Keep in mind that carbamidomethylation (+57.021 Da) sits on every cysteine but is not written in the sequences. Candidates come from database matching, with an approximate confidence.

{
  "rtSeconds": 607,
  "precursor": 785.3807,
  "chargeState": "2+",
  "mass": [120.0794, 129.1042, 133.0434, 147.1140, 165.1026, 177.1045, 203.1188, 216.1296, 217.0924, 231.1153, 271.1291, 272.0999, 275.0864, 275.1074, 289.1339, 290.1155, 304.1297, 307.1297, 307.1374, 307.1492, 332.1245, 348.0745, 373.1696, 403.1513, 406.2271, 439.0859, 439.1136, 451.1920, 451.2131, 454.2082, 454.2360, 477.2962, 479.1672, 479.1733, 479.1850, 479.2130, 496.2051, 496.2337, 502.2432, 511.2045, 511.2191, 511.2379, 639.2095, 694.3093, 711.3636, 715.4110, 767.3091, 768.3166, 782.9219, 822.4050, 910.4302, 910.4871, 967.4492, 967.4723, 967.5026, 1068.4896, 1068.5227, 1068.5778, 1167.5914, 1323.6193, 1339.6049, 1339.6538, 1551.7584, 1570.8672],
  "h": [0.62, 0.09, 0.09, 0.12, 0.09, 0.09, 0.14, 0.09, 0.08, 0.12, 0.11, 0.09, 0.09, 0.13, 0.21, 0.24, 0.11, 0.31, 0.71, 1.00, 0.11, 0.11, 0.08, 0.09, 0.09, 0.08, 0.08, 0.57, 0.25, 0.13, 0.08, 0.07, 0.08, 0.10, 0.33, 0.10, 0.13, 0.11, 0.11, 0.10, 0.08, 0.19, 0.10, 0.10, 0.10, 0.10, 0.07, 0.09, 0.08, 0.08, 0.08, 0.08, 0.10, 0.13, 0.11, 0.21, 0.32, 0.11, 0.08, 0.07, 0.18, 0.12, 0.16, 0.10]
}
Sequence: MVGDVTGAQAYASTAK
Confidence in the match: 0.90
Mods: none
Elemental formula: C66H108N18O24S
Calculated monoisotopic mass: 1568.7505 Da
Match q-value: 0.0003
Observed mass: 1568.747 Da
Residues the ladder does not order: M1-V2, G3-D4, G7-Q9, A10-A12, S13-A15
Peak identities: 147.1140: y1, 203.1188: a2, 231.1153: b2, 406.2271: y4, 711.3636: y7, 822.4050: y8-17, 967.4723: y10, 1068.5227: y11, 1167.5914: y12, 1339.6538: y14

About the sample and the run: Taxonomy: Homo sapiens. Protease for the digest: trypsin.